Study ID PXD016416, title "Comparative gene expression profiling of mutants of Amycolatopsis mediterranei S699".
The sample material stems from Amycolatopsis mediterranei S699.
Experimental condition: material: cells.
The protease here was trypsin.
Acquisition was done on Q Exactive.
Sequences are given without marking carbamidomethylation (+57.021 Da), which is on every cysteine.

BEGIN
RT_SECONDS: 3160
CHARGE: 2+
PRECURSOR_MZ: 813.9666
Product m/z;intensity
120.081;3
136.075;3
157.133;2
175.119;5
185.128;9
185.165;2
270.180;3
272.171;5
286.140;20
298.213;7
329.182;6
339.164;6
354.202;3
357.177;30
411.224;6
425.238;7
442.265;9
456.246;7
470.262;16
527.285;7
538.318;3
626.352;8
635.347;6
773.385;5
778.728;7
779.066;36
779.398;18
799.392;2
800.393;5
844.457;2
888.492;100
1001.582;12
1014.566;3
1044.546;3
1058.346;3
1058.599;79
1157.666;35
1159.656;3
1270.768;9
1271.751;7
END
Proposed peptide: GDLALVGLPGVVYTPR [0.99]
Modified residues: none
Molecular formula: C75H123N19O21
Mass error: +2.8 ppm
Intensity explained: 72%
Cleavages seen: 9 of 15
Order taken from the database: G1-L3, P9-V11, V12-T14
Labelled peaks: Y immonium at 136.075, int LA-CO at 157.133, y1 at 175.119, int LA at 185.128, int LVG at 270.180, y2 at 272.171, b3 at 286.140, int LAL at 298.213, a4 at 329.182, b4-H2O at 339.164, b4 at 357.177, a5 at 442.265, b5 at 470.262, b7 at 626.352, y5 at 635.347, y8 at 888.492, y9 at 1001.582, y10 at 1058.599, y11 at 1157.666